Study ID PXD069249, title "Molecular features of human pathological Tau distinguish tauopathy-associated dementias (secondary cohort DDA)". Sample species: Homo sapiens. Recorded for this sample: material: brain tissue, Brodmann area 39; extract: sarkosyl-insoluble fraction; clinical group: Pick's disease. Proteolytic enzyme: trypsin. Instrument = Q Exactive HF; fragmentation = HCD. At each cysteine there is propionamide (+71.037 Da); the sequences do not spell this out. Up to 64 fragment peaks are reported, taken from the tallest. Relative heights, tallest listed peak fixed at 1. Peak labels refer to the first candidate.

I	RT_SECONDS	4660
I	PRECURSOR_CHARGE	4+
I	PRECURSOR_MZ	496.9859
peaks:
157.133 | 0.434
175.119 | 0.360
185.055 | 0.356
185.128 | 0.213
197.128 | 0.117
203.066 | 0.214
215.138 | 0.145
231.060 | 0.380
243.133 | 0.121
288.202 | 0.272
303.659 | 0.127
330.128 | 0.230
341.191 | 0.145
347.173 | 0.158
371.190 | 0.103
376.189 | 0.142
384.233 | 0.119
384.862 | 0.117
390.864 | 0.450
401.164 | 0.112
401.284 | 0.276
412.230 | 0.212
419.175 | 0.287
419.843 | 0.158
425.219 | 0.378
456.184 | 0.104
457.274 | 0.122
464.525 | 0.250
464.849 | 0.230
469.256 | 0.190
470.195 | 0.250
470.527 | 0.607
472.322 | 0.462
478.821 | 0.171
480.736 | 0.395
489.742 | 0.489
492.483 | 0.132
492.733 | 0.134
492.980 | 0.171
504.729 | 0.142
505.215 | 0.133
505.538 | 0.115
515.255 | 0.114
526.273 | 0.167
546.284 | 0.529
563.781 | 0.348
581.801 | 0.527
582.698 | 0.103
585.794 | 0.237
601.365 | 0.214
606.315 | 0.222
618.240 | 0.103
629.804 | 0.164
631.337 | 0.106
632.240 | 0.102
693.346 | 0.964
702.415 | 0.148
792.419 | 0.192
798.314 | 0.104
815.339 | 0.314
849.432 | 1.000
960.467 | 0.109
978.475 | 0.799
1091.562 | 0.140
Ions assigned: no assignments
Sequence: none found